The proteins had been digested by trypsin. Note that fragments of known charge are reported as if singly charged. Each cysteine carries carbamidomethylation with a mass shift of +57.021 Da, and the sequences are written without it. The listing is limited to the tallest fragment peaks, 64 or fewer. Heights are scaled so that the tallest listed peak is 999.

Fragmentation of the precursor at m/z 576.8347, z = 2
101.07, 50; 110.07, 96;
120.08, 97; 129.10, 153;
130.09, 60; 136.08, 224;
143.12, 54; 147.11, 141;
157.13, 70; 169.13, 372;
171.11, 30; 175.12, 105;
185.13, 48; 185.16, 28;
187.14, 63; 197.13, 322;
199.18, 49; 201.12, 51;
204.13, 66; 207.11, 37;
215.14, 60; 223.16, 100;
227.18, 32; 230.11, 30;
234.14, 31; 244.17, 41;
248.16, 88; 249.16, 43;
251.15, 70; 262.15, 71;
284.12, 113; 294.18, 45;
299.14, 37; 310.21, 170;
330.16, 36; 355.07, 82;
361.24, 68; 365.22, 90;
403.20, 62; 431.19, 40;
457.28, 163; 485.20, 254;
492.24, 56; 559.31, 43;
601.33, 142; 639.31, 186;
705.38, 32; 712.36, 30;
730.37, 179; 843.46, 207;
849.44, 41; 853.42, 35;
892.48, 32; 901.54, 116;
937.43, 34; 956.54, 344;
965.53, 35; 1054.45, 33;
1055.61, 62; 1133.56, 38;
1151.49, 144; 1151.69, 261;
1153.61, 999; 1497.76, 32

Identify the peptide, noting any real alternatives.
1) PVLLEGSPGVGK	99%

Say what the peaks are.
129.10 = y1-H2O | 130.09 = y1-NH3 | 147.11 = y1 | 169.13 = a2 | 197.13 = b2 | 204.13 = y2 | 310.21 = b3 | 457.28 = y5 | 601.33 = y7 | 712.36 = y8-H2O | 730.37 = y8 | 843.46 = y9 | 956.54 = y10 | 1055.61 = y11

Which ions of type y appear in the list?
y1, y2, y5, y7, y8, y9, y10 and y11.